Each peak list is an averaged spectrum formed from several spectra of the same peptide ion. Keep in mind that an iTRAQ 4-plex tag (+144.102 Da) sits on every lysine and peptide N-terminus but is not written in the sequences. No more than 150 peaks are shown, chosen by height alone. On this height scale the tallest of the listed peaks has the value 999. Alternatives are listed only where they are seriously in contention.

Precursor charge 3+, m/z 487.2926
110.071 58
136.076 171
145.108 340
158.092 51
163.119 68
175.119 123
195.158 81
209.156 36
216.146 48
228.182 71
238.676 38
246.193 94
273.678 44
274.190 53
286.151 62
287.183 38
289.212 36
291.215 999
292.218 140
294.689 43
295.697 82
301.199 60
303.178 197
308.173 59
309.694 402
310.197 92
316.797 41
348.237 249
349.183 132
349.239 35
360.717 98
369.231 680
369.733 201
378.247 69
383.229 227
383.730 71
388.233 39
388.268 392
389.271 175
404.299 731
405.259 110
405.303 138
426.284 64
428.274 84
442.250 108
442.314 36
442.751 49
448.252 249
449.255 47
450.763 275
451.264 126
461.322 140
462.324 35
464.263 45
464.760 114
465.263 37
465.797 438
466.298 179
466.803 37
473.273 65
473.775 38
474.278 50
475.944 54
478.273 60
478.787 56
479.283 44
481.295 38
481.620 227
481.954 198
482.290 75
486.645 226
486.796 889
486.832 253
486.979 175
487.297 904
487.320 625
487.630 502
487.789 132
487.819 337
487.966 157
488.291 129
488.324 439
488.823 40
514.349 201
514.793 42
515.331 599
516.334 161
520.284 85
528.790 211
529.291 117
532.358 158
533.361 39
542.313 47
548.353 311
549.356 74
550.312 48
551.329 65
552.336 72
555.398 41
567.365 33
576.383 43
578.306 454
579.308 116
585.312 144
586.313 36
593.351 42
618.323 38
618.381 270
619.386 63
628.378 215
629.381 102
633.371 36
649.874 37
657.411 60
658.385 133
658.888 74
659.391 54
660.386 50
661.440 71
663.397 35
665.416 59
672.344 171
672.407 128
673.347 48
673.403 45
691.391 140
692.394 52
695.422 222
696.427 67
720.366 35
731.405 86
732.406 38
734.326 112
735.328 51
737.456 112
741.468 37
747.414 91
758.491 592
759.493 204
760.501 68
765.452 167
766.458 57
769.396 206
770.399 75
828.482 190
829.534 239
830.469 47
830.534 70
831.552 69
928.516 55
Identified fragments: 291.215 [y1] | 404.299 [y2] | 532.358 [y3] | 695.422 [y4] | 209.156 [b1^2] | 618.381 [b3] | 309.694 [b3^2] | 765.452 [b4] | 383.229 [b4^2] | 928.516 [b5] | 464.760 [b5^2] | 528.790 [b6^2] | 274.190 [y1-NH3] | 514.349 [y3-H2O] | 515.331 [y3-NH3] | 737.456 [a4] | 481.295 [p-H2O^3] | 481.620 [p-NH3^3] | 487.297 [p^3] | 136.076 [Y immonium] | 145.108 [tag ion] | 292.218 [y1 M+1] | 310.197 [b3^2 M+1] | 383.730 [b4^2 M+1] | 405.303 [y2 M+1] | 465.263 [b5^2 M+1] | 481.954 [p-NH3^3 M+1] | 482.290 [p-NH3^3 M+2] | 487.630 [p^3 M+1] | 487.966 [p^3 M+2] | 516.334 [y3-NH3 M+1] | 529.291 [b6^2 M+1] | 533.361 [y3 M+1] | 619.386 [b3 M+1] | 696.427 [y4 M+1] | 766.458 [b4 M+1]
Possible sequences:
- KSNFYQIK | 99%
PTMs: only the fixed ones
Monoisotopic mass: 1458.8560 Da
Bonds covered: 6 of 7

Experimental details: Material from Plasmodium falciparum was analysed. How were the ions fragmented? By HCD.